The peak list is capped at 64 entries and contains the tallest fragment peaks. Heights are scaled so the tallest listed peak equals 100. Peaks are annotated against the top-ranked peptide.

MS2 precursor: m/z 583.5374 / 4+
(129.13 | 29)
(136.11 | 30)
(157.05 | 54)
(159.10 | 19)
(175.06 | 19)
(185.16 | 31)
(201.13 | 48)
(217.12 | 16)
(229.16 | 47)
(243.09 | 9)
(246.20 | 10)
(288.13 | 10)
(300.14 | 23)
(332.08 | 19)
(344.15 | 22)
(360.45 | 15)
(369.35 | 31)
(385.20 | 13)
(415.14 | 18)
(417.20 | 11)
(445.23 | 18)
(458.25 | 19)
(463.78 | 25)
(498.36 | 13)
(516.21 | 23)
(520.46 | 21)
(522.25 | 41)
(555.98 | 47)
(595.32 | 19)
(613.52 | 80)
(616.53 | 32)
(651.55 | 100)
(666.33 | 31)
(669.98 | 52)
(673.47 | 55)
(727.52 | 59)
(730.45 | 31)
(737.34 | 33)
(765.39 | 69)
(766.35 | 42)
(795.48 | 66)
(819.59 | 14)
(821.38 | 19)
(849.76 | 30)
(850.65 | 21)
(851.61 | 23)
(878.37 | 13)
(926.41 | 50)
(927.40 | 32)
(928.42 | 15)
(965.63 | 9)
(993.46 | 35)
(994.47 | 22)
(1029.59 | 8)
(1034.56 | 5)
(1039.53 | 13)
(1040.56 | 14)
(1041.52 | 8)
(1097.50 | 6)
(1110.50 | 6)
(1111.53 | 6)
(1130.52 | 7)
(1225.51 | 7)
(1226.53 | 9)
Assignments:
immonium Y	136.11
y1-H2O	157.05
y1	175.06
y7++	463.78
y8++	520.46
y9++ or y14+++	555.98
y4	595.32
y10++	613.52
b6	666.33
y11++	669.98
y12++	727.52
b7	765.39
b7 isotope	766.35
y6	795.48
b8	878.37
y7	926.41
y7 isotope	927.40
b9	993.46
b9 isotope	994.47
y8	1039.53
y9	1110.50
y10	1225.51
Peptide matches:
1. DGYRSSVLDLDALMAEYKER (0.99)
Calculated mass: 2330.1213 Da
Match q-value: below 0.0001
Measured neutral mass: 2330.120 Da

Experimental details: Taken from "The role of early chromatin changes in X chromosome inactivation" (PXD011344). Sample origin: Mus musculus. The sample: strain: TX1072 female embryonic stem cell line or derived clone; material: embryonic stem cell nuclear extract; extract: anti-FLAG immunoprecipitation, on-bead digest. Digestion of the proteins employed trypsin. The spectra come from Orbitrap Fusion, and fragmentation was by HCD. MS2 resolution: low (0.5 m/z tolerance).